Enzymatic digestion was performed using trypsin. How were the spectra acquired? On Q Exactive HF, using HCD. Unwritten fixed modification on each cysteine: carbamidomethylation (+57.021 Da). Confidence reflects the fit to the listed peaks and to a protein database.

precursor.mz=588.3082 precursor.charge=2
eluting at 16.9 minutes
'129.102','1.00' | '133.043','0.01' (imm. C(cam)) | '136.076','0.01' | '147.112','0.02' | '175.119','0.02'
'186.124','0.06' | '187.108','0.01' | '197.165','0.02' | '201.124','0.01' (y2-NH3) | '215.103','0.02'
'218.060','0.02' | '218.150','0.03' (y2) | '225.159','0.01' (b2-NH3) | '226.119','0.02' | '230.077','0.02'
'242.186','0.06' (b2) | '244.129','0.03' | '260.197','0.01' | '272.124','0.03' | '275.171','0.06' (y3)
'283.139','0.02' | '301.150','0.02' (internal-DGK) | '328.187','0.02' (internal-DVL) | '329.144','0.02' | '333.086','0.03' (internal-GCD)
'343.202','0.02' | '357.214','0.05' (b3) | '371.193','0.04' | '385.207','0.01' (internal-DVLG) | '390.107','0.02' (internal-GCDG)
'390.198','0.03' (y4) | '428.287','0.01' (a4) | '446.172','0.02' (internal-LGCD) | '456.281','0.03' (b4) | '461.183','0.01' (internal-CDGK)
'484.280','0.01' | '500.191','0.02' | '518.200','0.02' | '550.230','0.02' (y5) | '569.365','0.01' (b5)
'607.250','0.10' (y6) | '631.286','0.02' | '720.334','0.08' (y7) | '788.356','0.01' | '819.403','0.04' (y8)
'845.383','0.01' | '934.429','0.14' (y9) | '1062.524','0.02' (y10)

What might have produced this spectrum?
IKDVLGCDGKA - 0.99